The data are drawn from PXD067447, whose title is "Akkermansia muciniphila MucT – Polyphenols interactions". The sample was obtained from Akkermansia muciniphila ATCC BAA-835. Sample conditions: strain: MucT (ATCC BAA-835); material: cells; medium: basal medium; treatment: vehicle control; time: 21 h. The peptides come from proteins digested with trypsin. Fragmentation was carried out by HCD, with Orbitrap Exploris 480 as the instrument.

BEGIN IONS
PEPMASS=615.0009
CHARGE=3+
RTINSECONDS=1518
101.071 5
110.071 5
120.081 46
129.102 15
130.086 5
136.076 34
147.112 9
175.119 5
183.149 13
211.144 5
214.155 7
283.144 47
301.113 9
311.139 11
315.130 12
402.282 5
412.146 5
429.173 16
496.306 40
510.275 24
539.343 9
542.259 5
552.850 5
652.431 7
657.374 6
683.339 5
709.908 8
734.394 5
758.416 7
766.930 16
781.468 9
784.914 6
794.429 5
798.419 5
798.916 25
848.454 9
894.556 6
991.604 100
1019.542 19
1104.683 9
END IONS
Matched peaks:
  175.119 y1 +R
  402.282 y3 +KV
  539.343 y4 +H
  652.431 y5 +L
  781.468 y6 +E
  894.556 y7 +L
  991.604 y8 +P
  496.306 y8++
  1104.683 y9 +I
  552.850 y9++
  709.908 y12++ +GEQ
  766.930 y13++ +N
  848.454 y14++ +Y
  311.139 b2 +FY
  758.416 y13-NH3++
  283.144 a2
  183.149 internal IP-CO
  211.144 internal IP
  301.113 internal NGE
  315.130 internal GEQ
  429.173 internal NGEQ
  101.071 Imm-Q
  110.071 Imm-H
  120.081 Imm-F
  136.076 Imm-Y
Putative IDs:
1) FYNGEQIPLELHKVR, 0.99
Elemental formula: C85H131N23O23 | Calculated monoisotopic mass: 1841.9788 Da | Precursor mass error: +1.1 ppm | From protein: Tryptophanase (Amuc_1995, B2UP35) | Position in protein: 11-25 | Order taken from the database: G4-Q6, K13-V14